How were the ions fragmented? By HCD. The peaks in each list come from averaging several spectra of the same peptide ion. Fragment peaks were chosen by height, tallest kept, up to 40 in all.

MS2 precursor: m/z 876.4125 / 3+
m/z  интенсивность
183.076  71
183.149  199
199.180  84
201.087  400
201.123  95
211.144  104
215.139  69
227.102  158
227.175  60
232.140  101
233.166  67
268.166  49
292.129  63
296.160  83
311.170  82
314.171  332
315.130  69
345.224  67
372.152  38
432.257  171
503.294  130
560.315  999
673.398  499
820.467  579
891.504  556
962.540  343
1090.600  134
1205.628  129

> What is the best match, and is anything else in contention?
EALLGC[+57.0215]ASPECYQDQAAFLGASIGR [0.99]

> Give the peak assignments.
232.140,y2
345.224,y3
432.257,y4
503.294,y5
560.315,y6
673.398,y7
820.467,y8
891.504,y9
962.540,y10
1090.600,y11
1205.628,y12
201.087,b2
314.171,b3
183.076,b2-H2O
296.160,b3-H2O
199.180,LL-CO internal
201.123,SI internal
227.102,PE internal
227.175,LL internal
292.129,YQ internal
315.130,DQA internal
372.152,QDQ internal